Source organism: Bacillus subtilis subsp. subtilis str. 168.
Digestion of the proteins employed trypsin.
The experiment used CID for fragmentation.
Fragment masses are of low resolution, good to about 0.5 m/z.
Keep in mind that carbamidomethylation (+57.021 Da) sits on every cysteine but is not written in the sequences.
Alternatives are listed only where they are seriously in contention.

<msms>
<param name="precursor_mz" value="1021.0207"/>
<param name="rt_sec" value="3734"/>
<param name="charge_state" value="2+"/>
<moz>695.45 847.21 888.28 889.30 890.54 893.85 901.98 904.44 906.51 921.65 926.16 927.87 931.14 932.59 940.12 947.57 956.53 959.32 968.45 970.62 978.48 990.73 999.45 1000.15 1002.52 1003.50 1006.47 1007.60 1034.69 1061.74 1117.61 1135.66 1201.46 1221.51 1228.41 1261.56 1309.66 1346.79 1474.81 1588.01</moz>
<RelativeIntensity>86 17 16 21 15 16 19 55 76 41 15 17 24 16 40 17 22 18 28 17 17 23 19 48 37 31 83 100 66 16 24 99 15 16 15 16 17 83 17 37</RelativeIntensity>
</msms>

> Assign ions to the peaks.
y(9)	906.51
y(10)	1007.60
y(13)	1346.79
b(5)	695.45
b(7)	921.65
b(8)	1034.69
b(9)	1135.66
b(12)	1474.81
b(13)	1588.01
b(16)++	940.12
b(9)-H2O	1117.61
b(7)-NH3 or b(15)++	904.44

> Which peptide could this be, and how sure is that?
RFDYLPEITPELLGYAGS
Est. probability: 0.99
Also possible: n/a

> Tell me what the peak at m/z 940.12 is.
mz=940.12; ion=b(16)++; description=the first 16 residues (RFDYLPEITPELLGYA), charge 2+

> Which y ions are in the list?
y9, y10 and y13.

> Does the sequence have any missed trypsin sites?
Total missed: 1 (after R1).